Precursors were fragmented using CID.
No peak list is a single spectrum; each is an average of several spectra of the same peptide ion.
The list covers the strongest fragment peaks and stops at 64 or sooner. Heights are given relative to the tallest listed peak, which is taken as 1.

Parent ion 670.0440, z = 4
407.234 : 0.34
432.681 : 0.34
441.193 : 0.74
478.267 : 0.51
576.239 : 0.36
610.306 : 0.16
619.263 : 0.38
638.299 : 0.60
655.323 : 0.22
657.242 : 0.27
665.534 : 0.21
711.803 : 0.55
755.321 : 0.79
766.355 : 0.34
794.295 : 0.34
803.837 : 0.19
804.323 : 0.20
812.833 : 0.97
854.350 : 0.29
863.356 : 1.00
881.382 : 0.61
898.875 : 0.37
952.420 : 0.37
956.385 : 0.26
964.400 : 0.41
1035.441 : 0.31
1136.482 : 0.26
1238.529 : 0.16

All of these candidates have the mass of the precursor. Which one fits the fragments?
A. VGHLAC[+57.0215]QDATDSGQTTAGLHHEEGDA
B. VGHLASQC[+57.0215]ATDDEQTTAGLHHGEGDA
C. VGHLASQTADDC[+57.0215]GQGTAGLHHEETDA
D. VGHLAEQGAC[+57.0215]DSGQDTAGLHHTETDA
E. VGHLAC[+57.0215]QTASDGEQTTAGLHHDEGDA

Answer: A

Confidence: confident, 99%
Peak identities: 657.242 -> y6, 794.295 -> y7, 964.400 -> y9, 1035.441 -> y10, 1136.482 -> y11, 619.263 -> y12^2, 711.803 -> y14^2, 755.321 -> y15^2, 812.833 -> y16^2, 863.356 -> y17^2, 898.875 -> y18^2, 956.385 -> y19^2, 407.234 -> b4, 478.267 -> b5, 638.299 -> b6, 766.355 -> b7, 881.382 -> b8, 441.193 -> b8^2, 952.420 -> b9, 803.837 -> y16-H2O^2, 804.323 -> y16-NH3^2, 854.350 -> y17-H2O^2, 432.681 -> b8-NH3^2, 576.239 -> b11-NH3^2, 610.306 -> a6, 665.534 -> prec-H2O^4